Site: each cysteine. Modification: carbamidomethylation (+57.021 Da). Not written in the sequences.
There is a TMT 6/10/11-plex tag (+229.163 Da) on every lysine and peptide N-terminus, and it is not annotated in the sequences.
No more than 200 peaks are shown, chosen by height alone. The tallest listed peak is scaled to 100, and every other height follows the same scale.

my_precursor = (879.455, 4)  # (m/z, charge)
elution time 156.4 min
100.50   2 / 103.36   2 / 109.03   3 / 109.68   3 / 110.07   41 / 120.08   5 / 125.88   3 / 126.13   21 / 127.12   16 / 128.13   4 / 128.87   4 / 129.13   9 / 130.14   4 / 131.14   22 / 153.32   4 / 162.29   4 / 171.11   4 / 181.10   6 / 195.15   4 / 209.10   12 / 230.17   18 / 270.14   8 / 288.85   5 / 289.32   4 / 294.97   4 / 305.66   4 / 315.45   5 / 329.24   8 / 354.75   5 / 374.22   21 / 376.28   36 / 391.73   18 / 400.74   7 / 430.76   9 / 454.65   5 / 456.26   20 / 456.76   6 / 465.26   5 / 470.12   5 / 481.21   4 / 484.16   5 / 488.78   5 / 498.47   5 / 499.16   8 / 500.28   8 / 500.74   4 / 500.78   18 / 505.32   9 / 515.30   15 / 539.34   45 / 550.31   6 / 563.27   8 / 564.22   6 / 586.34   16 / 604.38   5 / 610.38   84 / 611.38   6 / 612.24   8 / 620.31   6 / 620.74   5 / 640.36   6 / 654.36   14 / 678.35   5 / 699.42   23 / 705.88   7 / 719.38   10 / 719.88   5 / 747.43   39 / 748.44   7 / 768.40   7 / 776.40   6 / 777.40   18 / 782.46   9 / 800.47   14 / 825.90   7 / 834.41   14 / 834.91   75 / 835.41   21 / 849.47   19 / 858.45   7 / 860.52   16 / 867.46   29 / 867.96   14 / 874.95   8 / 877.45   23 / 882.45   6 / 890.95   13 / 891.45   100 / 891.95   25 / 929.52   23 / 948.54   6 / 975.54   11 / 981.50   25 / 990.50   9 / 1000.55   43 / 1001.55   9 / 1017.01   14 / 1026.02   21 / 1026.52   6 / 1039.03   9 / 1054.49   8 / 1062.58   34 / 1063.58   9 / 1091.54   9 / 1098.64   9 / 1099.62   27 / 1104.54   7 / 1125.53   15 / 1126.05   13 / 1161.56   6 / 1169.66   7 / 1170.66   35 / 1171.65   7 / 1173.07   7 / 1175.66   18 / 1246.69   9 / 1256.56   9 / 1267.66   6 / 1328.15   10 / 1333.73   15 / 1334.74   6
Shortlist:
#1 VADALTQ[+0.9840]AVAHMDDLPTAMSALSDLHAYK (99%)
Explained intensity: 74%
Backbone bonds with an ion: 26 of 28
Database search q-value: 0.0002
Observed mass: 3513.791 Da
Residues the ladder does not order: A2-D3, P16-T17
Peak annotations: 110.07 (H immonium); 126.13 (reporter ion); 127.12 (reporter ion); 128.13 (reporter ion); 129.13 (reporter ion); 130.14 (reporter ion); 131.14 (reporter ion); 171.11 (internal AV); 209.10 (internal AH); 230.17 (whole tag); 270.14 (internal PTA); 329.24 (b1); 374.22 (y4 2+); 376.28 (y1); 430.76 (y5 2+); 499.16 (internal HMDD); 515.30 (b3); 539.34 (y2); 586.34 (b4); 610.38 (y3); 611.38 (y3 M+1); 654.36 (b11 2+); 699.42 (b5); 747.43 (y4); 748.44 (y4 M+1); 768.40 (y12 2+); 777.40 (b13 2+); 782.46 (b6-H2O); 800.47 (b6); 825.90 (b14-H2O 2+); 834.91 (b14 2+); 835.41 (b14 2+ M+1); 858.45 (y14-H2O 2+); 860.52 (y5); 867.46 (y14 2+); 867.96 (y14 2+ M+1); 874.95 (precursor-H2O 4+); 882.45 (b15-H2O 2+); 891.45 (b15 2+); 891.95 (b15 2+ M+1); 929.52 (b7); 975.54 (y6); 990.50 (b17 2+); 1000.55 (b8); 1001.55 (b8 M+1); 1017.01 (b18-H2O 2+); 1026.02 (b18 2+); 1026.52 (b18 2+ M+1); 1039.03 (y17 2+); 1062.58 (y7); 1063.58 (y7 M+1); 1091.54 (b19 2+); 1099.62 (b9); 1104.54 (y18 2+); 1126.05 (b20-H2O 2+); 1161.56 (b21-H2O 2+); 1170.66 (b10); 1171.65 (b10 M+1); 1173.07 (y19 2+); 1175.66 (y8); 1246.69 (y9); 1328.15 (b24 2+); 1333.73 (y10); 1334.74 (y10 M+1)

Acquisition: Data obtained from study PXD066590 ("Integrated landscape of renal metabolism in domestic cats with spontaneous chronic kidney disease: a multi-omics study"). Sample from Felis catus. Sample conditions: material: kidney medulla. The protease used was trypsin. Analysis was carried out on Orbitrap Fusion Lumos.